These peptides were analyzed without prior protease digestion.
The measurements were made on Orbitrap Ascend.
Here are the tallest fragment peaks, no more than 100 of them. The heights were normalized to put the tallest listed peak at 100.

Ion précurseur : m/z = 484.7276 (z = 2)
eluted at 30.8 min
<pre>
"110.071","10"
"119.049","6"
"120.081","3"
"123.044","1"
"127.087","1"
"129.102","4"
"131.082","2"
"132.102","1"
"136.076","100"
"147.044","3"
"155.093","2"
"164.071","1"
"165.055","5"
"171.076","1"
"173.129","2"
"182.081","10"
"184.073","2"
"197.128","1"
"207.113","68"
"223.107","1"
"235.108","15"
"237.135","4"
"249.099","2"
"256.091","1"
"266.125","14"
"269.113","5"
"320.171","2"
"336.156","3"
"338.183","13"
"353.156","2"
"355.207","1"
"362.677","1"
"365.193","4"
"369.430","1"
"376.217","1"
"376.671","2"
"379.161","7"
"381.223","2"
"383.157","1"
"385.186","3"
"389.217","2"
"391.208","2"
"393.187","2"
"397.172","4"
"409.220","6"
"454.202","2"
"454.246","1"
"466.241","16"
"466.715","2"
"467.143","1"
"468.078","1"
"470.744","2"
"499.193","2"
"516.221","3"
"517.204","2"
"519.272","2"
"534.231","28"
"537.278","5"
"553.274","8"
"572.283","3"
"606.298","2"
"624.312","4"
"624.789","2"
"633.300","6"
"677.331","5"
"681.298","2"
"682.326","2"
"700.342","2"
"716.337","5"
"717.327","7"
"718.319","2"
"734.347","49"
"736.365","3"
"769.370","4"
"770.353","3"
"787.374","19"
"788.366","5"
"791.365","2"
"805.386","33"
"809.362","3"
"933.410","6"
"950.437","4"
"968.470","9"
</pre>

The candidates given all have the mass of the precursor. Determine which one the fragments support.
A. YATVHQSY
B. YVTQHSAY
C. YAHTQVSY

Choose A, YATVHQSY. The b and y ion matches total 12 for A, 4 for B and 7 for C.

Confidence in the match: 99%
Fragment ions: 182.08 y1 | 269.11 y2 | 397.17 y3 | 534.23 y4 | 633.30 y5 | 734.35 y6 | 805.39 y7 | 235.11 b2 | 336.16 b3 | 572.28 b5 | 700.34 b6 | 787.37 b7 | 164.07 y1-H2O | 379.16 y3-H2O | 516.22 y4-H2O | 517.20 y4-NH3 | 716.34 y6-H2O | 717.33 y6-NH3 | 788.37 y7-NH3 | 682.33 b6-H2O | 769.37 b7-H2O | 770.35 b7-NH3 | 385.19 b7-H2O^2 | 207.11 a2 | 237.14 VH internal | 266.13 HQ internal | 320.17 TVH-H2O internal | 338.18 TVH internal | 353.16 HQS internal | 365.19 VHQ internal | 409.22 ATVH internal | 466.24 TVHQ internal | 110.07 imm H | 136.08 imm Y